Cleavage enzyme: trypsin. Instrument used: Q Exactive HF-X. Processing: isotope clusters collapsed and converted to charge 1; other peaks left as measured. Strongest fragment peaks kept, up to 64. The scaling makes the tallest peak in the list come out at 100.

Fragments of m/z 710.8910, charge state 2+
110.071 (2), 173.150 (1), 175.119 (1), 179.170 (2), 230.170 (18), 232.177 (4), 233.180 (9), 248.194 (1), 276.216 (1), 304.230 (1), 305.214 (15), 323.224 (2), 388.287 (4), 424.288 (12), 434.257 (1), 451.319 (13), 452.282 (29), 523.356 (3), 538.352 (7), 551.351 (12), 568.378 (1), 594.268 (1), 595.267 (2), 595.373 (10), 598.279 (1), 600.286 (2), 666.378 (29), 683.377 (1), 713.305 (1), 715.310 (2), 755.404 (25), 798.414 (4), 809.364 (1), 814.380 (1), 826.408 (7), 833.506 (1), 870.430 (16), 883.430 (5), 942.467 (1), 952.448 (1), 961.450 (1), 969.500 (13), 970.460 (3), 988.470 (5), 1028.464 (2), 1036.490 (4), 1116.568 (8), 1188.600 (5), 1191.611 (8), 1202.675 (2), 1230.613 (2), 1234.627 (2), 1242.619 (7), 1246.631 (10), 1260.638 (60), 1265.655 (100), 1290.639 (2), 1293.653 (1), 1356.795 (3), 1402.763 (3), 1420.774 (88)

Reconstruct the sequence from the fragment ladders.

The uncharged mass of the precursor at m/z 710.8910 (2+) is 1419.767 Da.

y ions in order from the C-terminus, measured from water plus a proton (19.018):
y1 451.319: +432.301 = K(+304.21)
y2 538.352: +87.033 = S
y3 595.373: +57.021 = G
y4 755.404: +160.031 = C(+57.02)
y5 870.430: +115.026 = D
y6 969.500: +99.070 = V
Delta mass, final y ion to intact peptide (MH+): 451.27 = F with the terminal +304.21

b series, reading in from the N-terminus, initial value a proton (1.007):
b1 452.282: +451.275 = F with the terminal +304.21
b2 551.351: +99.069 = V
b3 666.378: +115.027 = D
b4 826.408: +160.030 = C(+57.02)
b5 883.430: +57.022 = G
b6 970.460: +87.030 = S
From the last b ion to the whole peptide (MH+ - H2O): 432.30 = K(+304.21)

The peptide comes out as [TMTpro]-FVDC[Carbamidomethyl]GSK[TMTpro], calculated mass 1419.768 Da.

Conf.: almost certain, 99%
Annotation: 451.319: y(1); 538.352: y(2); 595.373: y(3); 755.404: y(4); 870.430: y(5); 969.500: y(6); 452.282: b(1); 551.351: b(2); 666.378: b(3); 826.408: b(4); 883.430: b(5); 970.460: b(6); 952.448: b(6)-H2O; 424.288: a(1); 523.356: a(2); 798.414: a(4); 942.467: a(6); 1420.774: parent; 305.214: tag ion